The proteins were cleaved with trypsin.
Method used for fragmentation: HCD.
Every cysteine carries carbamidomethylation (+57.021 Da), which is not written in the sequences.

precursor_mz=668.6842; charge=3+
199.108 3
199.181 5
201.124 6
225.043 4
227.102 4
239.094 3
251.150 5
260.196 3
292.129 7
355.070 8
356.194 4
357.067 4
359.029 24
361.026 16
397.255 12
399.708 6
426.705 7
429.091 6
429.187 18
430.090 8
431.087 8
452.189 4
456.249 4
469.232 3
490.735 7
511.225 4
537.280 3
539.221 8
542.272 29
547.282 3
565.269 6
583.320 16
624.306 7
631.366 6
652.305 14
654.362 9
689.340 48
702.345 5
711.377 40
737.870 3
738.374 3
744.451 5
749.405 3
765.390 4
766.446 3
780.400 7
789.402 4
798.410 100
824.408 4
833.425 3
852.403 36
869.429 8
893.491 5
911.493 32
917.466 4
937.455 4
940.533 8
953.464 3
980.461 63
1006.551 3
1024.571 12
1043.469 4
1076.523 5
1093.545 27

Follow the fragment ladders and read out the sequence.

The precursor appears at m/z 668.6842 with charge 3+; its neutral mass is 2003.031 Da.

The y ladder begins at 19.018 (water plus a proton) and is read from the C-terminus:
y2 260.196: +241.178 = a gap consistent with K + L/I
y3 397.255: +137.059 = H
y? 583.320: +186.065 = a gap consistent with W, or A + D, or E + G
y? 654.362: +71.042 = A
y? 711.377: +57.015 = G
y? 798.410: +87.033 = S
y? 911.493: +113.083 = L/I
y? 1024.571: +113.078 = L/I
Remainder from the last y ion to MH+: 979.47 = a gap, left open

Here is the b series, read from the N-terminus and starting from a proton (1.007):
b2 292.129: +291.122 = a gap consistent with Q + Y
b3 429.187: +137.058 = H
b4 542.272: +113.085 = L/I
b5 689.340: +147.068 = F
b6 852.403: +163.063 = Y
b7 980.461: +128.058 = Q
b8 1093.545: +113.084 = L/I

Reading, N- to C-terminus: [gap 291.122]HLFYQLLSGA[gap 186.065]H[gap 241.178] (unresolved stretches are given as masses). I and L are not distinguished.

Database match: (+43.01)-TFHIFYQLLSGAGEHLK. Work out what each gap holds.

291.122: (+43.01)-TF, 291.122 by calculation
186.065: GE, 186.064 by calculation
241.178: LK, 241.179 by calculation
Total: 2003.026 Da calculated, 2003.031 Da from the precursor.

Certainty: 0.99
Peak assignments:
201.124,internal LS
251.150,internal HI
260.196,y2+
292.129,b2+
356.194,y7++
397.255,y3+
399.708,y8++
426.705,b6++
429.187,b3+
456.249,y9++
490.735,b7++
542.272,b4+
547.282,b8++
583.320,y5+
654.362,y6+
689.340,b5+
711.377,y7+
780.400,y8-H2O+
798.410,y8+
824.408,a6+
852.403,b6+
893.491,y9-H2O+
911.493,y9+
980.461,b7+
1024.571,y10+
1076.523,b8-NH3+
1093.545,b8+